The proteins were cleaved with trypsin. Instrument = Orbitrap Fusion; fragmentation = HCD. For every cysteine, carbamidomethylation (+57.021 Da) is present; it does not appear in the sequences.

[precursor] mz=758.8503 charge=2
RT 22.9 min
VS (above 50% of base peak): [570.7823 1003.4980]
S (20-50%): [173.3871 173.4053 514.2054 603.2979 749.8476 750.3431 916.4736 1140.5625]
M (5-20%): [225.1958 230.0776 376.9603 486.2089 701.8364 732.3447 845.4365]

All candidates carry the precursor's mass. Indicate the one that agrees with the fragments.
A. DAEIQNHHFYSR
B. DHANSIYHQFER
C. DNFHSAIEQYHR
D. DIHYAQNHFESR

DNFHSAIEQYHR (C).

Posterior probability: 99%
Peak identities:
- b2, 230.0776
- a4, 486.2089
- b4, 514.2054
- y9^2, 570.7823
- y4, 603.2979
- y5, 732.3447
- parent-H2O^2, 749.8476
- parent-NH3^2, 750.3431
- y6, 845.4365
- y7, 916.4736
- y8, 1003.4980
- y9, 1140.5625